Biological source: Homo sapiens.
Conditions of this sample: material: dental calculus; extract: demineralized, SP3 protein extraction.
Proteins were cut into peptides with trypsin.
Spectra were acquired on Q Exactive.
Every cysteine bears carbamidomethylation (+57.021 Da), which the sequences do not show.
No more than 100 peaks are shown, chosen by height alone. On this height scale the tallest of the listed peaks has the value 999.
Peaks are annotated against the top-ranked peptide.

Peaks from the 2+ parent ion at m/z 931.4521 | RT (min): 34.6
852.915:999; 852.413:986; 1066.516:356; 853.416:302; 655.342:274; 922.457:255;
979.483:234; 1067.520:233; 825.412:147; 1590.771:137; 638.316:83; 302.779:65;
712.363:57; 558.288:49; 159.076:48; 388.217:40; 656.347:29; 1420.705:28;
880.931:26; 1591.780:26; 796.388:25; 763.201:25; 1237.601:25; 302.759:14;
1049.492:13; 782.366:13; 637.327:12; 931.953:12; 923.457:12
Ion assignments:
388.217  y4
558.288  y6 +P(ox)G
655.342  y7 +P
712.363  y8 +G
825.412  y9 +P(ox)
922.457  y10 +P
979.483  y11 +G
1066.516  y12 +S
1420.705  y16
1590.771  y18 +P(ox)G
852.413  y19++ +P(ox)
880.931  y20++ +G
159.076  b2 +TG
796.388  b9
638.316  y7-NH3
1049.492  y12-NH3
656.347  y7 13C
852.915  y19++ 13C
853.416  y19++ 13C2
923.457  y10 13C
1067.520  y12 13C
1591.780  y18 13C
Proposed sequence: TGP(ox)P(ox)GPSGISGPP(ox)GPP(ox)GP(ox)AGK
ID confidence: 0.75